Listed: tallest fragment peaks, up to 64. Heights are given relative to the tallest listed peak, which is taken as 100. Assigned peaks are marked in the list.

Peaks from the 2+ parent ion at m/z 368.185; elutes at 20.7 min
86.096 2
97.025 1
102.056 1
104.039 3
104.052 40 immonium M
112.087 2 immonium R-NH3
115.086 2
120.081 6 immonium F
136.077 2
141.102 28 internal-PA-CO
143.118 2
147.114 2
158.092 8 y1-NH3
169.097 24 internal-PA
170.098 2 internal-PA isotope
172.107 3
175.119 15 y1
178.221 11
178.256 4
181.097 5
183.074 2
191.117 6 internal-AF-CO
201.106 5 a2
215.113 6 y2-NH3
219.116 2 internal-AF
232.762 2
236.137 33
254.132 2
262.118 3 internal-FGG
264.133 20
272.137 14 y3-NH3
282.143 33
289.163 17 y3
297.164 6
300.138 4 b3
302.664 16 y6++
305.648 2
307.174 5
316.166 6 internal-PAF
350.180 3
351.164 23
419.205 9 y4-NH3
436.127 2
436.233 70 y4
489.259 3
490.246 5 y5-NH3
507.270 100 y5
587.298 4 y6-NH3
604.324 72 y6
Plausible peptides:
  MPAFGGR - 0.99
Modifications: none
Chemical formula: C32H50N10O8S
Explained intensity: 73%
Precursor neutral mass: 734.355 Da
Cleavage: one end was not made by the enzyme
Residues the ladder does not order: none

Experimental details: The sample is from Pyropia haitanensis. Sample conditions: material: thalli; treatment: desiccation to 5% relative water content. The digest was prepared with trypsin. The fragmentation method was HCD, and the measurements were made on Orbitrap Fusion Lumos.